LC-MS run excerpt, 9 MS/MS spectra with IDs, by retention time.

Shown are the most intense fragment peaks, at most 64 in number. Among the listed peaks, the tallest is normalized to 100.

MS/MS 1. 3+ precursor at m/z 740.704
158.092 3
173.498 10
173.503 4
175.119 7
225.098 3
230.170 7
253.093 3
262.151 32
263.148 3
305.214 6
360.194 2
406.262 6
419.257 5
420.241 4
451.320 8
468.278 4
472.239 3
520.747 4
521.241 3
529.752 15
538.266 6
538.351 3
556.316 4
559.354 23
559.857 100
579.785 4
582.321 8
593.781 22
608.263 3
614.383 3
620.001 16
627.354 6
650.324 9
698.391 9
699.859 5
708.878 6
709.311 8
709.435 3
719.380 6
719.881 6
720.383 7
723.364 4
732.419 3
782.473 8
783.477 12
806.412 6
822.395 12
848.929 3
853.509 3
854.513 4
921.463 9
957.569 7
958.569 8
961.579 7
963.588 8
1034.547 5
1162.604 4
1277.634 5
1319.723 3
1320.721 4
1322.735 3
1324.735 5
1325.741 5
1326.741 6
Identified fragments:
y1 175.119
y2 262.151
y6 608.263
y7 709.311
y8 822.395
y9 921.463
y10 1034.547
y11 1162.604
y12 1277.634
b1 468.278
b2 582.321
b3 719.380
b3^2 360.194
b4 806.412
b5^2 472.239
b6^2 529.752
b7^2 593.781
b8^2 650.324
b9^2 699.859
y1-17 158.092
b6-18^2 520.747
b6-17^2 521.241
tag ion 305.214
Rank 1: (+304.21)-YNHSHDQLVLTGSSDSR 0.99
Bond coverage: 13 of 16; Source protein: EARP and GARP complex-interacting protein 1 (Eipr1, Q5PPK9); Species: Rattus norvegicus

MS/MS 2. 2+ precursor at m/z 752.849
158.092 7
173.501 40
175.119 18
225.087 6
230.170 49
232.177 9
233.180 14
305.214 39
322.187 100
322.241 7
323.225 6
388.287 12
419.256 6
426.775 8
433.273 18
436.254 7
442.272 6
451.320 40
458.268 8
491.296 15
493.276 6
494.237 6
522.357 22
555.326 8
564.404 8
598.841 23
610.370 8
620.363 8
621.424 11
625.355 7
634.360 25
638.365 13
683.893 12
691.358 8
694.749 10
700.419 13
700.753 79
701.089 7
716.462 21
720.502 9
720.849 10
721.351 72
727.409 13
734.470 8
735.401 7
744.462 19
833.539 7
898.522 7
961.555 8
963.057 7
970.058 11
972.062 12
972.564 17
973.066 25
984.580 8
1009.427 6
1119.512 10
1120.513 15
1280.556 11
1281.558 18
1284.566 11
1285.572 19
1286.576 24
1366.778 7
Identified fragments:
y1 175.119
y2 322.187
b1 433.273
b3 691.358
y1-17 158.092
b7-64 1119.512
p-64^2 720.849
tag ion 305.214
Rank 1: (+304.21)-QEEETM(+15.99)DFR 0.90
Bond coverage: 4 of 8; Source protein: RAC-alpha serine/threonine-protein kinase (Akt1, P47196); Species: Rattus norvegicus

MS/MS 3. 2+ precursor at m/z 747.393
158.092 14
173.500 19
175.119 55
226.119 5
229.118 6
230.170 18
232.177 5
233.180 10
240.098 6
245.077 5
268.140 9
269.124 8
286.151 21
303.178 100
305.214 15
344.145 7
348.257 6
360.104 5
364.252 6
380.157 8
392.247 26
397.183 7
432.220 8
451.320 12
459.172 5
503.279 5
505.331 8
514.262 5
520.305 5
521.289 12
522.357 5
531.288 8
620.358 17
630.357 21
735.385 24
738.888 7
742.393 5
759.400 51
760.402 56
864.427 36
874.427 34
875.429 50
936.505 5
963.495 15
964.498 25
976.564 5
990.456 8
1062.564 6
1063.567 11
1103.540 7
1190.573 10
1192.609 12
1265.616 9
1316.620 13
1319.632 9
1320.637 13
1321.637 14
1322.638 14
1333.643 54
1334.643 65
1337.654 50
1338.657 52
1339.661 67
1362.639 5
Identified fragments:
y1 175.119
y2 303.178
y3 432.220
y4 531.288
y5 630.357
y6 759.400
y7 874.427
b1 392.247
b2 505.331
b3 620.358
b4 735.385
b5 864.427
b6 963.495
b7 1062.564
y1-17 158.092
y2-17 286.151
y4-17 514.262
a1 364.252
IDD internal 344.145
DDE internal 360.104
DDEV internal 459.172
tag ion 305.214
Rank 1: (+304.21)-SIDDEVVEQR 0.99
Bond coverage: 9 of 9; Source protein: 5'-AMP-activated protein kinase catalytic subunit alpha-2 (Prkaa2, Q09137); Species: Rattus norvegicus

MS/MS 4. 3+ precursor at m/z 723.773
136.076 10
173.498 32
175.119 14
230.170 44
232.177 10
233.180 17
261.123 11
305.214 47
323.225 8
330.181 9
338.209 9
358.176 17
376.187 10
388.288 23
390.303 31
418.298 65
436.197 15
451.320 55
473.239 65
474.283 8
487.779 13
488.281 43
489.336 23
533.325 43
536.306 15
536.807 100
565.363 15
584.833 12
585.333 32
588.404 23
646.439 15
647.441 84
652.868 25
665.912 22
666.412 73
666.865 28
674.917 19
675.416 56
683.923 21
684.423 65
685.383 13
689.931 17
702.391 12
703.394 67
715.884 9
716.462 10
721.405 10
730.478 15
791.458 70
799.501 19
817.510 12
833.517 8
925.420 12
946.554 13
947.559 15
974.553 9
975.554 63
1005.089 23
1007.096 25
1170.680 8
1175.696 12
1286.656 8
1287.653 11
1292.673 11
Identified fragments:
y1 451.320
y2 565.363
y4 791.458
b1 418.298
b2 489.336
b3 588.404
b4 716.462
b5 817.510
b6 946.554
b7^2 689.931
b5-18 799.501
a1 390.303
tag ion 305.214
b6+i 947.559
Rank 1: (+304.21)-IAVQTEK(+304.21)PENK(+304.21) 0.99
Bond coverage: 9 of 10; Source protein: Inactive tyrosine-protein kinase PEAK1 (Peak1, D4A563); Species: Rattus norvegicus

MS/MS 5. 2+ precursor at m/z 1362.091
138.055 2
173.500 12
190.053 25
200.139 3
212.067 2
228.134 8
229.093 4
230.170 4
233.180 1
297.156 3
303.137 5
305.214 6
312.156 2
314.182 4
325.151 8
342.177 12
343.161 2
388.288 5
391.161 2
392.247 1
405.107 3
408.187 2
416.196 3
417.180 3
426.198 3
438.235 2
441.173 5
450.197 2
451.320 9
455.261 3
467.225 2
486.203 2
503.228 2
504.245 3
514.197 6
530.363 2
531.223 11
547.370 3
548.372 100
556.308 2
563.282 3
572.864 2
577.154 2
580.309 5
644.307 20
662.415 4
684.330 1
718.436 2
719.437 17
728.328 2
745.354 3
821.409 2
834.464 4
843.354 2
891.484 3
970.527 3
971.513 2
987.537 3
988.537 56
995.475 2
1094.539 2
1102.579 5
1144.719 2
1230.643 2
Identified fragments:
y1 451.320
y2 548.372
y3 662.415
y4 719.437
y5 834.464
y6 891.484
y7 988.537
y8 1102.579
y10 1230.643
b1 190.053
b2 303.137
b3 417.180
b4 531.223
b5 644.307
b6 745.354
y2-18 530.363
y7-18 970.527
y7-17 971.513
b4-64 467.225
b4-17 514.197
b5-64 580.309
b6-17 728.328
b7-17 843.354
a4 503.228
LN-28 internal 200.139
LN internal 228.134
NN internal 229.093
LNN internal 342.177
DC(+57.02)E internal 405.107
PGDGN internal 441.173
LNNL internal 455.261
tag ion 305.214
Rank 1: (+42.01)-M(+15.99)LNNLTDC(+57.02)EDGDGGANPGDGNPK(+304.21) 0.99
Bond coverage: 15 of 22

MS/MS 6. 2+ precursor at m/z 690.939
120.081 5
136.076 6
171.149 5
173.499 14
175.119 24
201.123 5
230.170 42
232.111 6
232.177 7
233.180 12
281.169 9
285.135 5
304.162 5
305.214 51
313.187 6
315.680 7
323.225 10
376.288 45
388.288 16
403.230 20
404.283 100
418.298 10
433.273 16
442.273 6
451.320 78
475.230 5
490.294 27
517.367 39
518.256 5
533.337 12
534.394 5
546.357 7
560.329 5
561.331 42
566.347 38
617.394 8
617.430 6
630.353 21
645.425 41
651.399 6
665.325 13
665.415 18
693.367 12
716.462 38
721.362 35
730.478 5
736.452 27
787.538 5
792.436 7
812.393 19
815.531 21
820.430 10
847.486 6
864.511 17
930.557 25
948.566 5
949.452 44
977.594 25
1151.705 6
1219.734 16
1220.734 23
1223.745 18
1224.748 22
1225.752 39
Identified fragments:
y1 451.320
y2 566.347
y3 665.415
y4 736.452
y5 864.511
y6 977.594
b1 404.283
b2 517.367
b3 645.425
b4 716.462
b5 815.531
b6 930.557
y5-17 847.486
a1 376.288
a3 617.430
a5 787.538
LQA internal 313.187
tag ion 305.214
Rank 1: (+304.21)-VLQAVDK(+304.21) 0.99
Bond coverage: 6 of 6; Source protein: GPN-loop GTPase 2 (Gpn2, D4A7C0); Species: Rattus norvegicus

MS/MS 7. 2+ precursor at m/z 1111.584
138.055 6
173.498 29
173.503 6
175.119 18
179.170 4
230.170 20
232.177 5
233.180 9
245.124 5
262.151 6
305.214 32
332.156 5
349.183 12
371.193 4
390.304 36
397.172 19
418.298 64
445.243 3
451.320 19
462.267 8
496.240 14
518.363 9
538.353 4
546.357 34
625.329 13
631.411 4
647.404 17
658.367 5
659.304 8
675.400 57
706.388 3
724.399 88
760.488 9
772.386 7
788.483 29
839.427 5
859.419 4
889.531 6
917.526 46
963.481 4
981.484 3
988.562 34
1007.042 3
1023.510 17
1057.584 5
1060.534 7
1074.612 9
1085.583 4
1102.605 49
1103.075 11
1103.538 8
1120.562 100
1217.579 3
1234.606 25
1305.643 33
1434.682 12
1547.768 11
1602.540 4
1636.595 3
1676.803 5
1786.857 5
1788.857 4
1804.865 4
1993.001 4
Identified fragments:
y1 175.119
y2 262.151
y3 349.183
y4 462.267
y5 625.329
y6 724.399
y7 839.427
y9 1023.510
y10 1120.562
y11 1234.606
y12 1305.643
y13 1434.682
y14 1547.768
y15 1676.803
y16 1804.865
b1 418.298
b2 546.357
b3 675.400
b4 788.483
b5 917.526
b6 988.562
b7 1102.605
y2-17 245.124
y3-17 332.156
y4-17 445.243
y6-18 706.388
y10-17 1103.538
y11-17 1217.579
y16-18 1786.857
b3-17 658.367
b7-17 1085.583
a1 390.304
a2 518.363
a3 647.404
a4 760.488
a5 889.531
a7 1074.612
p-17^2 1103.075
QEL internal 371.193
PPSD internal 397.172
PPSDV internal 496.240
PPSDVY internal 659.304
tag ion 305.214
Rank 1: (+304.21)-LQELEANPPSDVYLSSR 0.99
Bond coverage: 15 of 16; Source protein: Lysine-specific histone demethylase (Kdm1a, A0ABK0LI04); Species: Rattus norvegicus

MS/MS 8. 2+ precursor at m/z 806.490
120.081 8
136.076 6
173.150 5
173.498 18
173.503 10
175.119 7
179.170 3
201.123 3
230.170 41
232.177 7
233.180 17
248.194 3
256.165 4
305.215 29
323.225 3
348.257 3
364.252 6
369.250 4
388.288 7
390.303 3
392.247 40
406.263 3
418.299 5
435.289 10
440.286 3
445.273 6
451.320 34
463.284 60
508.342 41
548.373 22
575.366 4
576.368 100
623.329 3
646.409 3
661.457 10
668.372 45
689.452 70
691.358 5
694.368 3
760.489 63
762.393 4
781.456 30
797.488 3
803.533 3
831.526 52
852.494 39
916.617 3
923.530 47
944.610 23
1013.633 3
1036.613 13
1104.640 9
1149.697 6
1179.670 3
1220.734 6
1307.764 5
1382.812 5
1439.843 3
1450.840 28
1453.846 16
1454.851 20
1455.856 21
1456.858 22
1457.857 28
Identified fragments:
y1 451.320
y2 508.342
y3 668.372
y4 781.456
y5 852.494
y6 923.530
y7 1036.613
y8 1149.697
y9 1220.734
b1 392.247
b2 463.284
b3 576.368
b4 689.452
b5 760.489
b6 831.526
b7 944.610
b8 1104.640
b2-18 445.273
a1 364.252
a2 435.289
a3 548.373
a4 661.457
a6 803.533
a7 916.617
p-18^2 797.488
IAA internal 256.165
ALIA internal 369.250
tag ion 305.215
Rank 1: (+304.21)-SALIAALC(+57.02)GK(+304.21) 0.99
Bond coverage: 9 of 9

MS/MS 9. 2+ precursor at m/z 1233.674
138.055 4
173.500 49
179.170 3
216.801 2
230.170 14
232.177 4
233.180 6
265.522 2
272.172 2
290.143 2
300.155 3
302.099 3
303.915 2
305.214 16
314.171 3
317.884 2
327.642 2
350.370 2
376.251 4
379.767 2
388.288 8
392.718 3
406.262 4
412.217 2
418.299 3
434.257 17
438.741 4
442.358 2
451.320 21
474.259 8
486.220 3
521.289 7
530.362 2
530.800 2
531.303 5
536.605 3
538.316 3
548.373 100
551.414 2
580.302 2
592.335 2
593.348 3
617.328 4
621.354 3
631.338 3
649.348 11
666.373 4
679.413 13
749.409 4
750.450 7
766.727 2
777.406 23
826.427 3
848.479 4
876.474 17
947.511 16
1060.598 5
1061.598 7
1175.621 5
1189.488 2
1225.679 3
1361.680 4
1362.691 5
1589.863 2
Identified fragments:
y1 451.320
y2 548.373
y3 679.413
y4 750.450
b1 434.257
b2 521.289
b3 649.348
b4 777.406
b5 876.474
b6 947.511
b7 1060.598
b8 1175.621
b10 1361.680
y2-18 530.362
b3-18 631.338
a1 406.262
a3 621.354
a4 749.409
a5 848.479
ALD internal 300.155
DGE internal 302.099
LEA internal 314.171
tag ion 305.214
b10+i 1362.691
Rank 1: (+304.21)-ESQQVALDGELLEAMPK(+304.21) 0.99
Bond coverage: 13 of 16; Source protein: Ectopic P-granules 5 autophagy tethering factor (Epg5, A0A0G2JZ84); Species: Rattus norvegicus

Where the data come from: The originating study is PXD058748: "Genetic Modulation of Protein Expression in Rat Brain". Species: Rattus norvegicus. Sample details: material: whole brain. The enzyme used for digestion was trypsin. Instrument used: Orbitrap Fusion. Fragmentation used: HCD.